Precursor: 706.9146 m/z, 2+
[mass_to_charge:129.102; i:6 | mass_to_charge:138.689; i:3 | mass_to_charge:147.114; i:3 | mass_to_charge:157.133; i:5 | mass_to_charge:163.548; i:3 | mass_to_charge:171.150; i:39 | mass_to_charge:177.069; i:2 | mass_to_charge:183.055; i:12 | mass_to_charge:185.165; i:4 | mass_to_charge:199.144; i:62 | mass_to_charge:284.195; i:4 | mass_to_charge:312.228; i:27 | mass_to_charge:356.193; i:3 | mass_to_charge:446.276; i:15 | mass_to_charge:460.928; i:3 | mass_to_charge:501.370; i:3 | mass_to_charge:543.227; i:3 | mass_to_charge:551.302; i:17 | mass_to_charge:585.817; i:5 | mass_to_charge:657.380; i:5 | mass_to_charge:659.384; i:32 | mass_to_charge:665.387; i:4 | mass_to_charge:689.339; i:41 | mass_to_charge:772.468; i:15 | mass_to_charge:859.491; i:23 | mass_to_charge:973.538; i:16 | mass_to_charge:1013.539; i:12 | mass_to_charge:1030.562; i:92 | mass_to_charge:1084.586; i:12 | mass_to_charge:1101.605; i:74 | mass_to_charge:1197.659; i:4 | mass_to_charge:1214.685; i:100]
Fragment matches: 147.114 = y1+ +K; 446.276 = y4+ +GNK; 659.384 = y7+ +GGV; 772.468 = y8+ +L; 859.491 = y9+ +S; 973.538 = y10+ +N; 1030.562 = y11+ +G; 1101.605 = y12+ +A; 551.302 = y12++; 1214.685 = y13+ +L; 657.380 = y14++ +V; 199.144 = b2+ +VV; 312.228 = b3+ +L; 129.102 = y1-H2O+; 1013.539 = y11-NH3+; 1084.586 = y12-NH3+; 1197.659 = y13-NH3+; 171.150 = a2+; 284.195 = internal VLA; 356.193 = internal LAGN
Top candidate: VVLAGNSLGGVGNKK (prob. 99%)
PTMs: none
Molecular formula: C61H109N19O19
Monoisotopic mass: 1411.8147 Da
Mass error: -0.0 ppm
Intensity explained: 87%
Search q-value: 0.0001

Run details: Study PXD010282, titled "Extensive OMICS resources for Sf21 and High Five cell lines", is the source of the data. Species in the dataset: Spodoptera frugiperda and Trichoplusia ni. The digestion used trypsin. Multiply charged fragments may be listed at their singly charged m/z, since the data were charge-deconvoluted.